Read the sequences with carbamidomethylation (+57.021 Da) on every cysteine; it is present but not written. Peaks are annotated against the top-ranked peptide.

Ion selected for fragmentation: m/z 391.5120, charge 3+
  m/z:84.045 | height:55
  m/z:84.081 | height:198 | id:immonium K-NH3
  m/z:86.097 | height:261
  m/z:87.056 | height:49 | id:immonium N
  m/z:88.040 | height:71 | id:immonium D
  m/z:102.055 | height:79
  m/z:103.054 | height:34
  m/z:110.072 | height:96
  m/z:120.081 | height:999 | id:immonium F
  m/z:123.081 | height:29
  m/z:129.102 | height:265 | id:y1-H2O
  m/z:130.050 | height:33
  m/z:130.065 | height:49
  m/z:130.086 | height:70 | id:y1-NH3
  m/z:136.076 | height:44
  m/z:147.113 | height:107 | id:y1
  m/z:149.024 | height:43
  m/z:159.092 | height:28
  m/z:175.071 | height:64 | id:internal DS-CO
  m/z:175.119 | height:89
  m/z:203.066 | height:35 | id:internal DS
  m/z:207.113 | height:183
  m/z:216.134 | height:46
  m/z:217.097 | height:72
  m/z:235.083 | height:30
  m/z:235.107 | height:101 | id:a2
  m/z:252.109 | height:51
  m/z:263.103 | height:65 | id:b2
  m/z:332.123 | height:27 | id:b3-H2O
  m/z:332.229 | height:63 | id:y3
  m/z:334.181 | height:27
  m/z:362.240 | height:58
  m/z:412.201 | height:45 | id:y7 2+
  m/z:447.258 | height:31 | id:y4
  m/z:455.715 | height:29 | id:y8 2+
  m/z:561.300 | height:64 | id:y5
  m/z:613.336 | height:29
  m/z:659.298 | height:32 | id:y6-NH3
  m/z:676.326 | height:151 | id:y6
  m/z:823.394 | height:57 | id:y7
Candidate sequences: {"FDSFDNDGKK": "99%"}
Elemental formula: C51H73N13O19
Protein's organism: Homo sapiens

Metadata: Derived from Homo sapiens. Precursors were fragmented using HCD.